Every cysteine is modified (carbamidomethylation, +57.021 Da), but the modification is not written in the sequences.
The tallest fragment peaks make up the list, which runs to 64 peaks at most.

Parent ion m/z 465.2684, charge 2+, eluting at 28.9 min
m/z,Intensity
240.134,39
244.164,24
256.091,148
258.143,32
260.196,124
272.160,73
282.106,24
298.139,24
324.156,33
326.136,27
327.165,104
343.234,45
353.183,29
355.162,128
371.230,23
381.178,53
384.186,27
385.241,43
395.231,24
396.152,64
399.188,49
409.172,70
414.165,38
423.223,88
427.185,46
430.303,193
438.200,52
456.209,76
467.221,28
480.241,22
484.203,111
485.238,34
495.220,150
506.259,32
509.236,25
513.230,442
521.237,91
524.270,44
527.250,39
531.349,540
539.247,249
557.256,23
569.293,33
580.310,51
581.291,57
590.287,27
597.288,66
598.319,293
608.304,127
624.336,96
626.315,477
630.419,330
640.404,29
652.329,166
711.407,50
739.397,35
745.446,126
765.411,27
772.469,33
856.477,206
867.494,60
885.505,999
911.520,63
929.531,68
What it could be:
  SPDLLASVK 90%
Modifications: none; Formula: C41H72N10O14; Calculated mass: 928.5229 Da; Cleavages seen: 2 of 8; Protein: Glucosamine-6-phosphate deaminase (CCNA_00569, A0A0H3C515); Protein positions: 119-127; Species: Caulobacter vibrioides; Neutral mass: 928.522 Da; Stretches of unproven order: S1-P2, L4-K9
Annotation: 282.106 (b3-H2O) | 630.419 (y6) | 745.446 (y7) | 765.411 (b8-H2O) | 929.531 (prec)

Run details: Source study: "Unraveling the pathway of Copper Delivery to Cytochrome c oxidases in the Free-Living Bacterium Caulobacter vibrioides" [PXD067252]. The sample under study is from Caulobacter vibrioides NA1000. Sample details: strain: NA1000; material: whole cells. Peptides were generated by digestion with trypsin. Spectrometer: timsTOF Pro.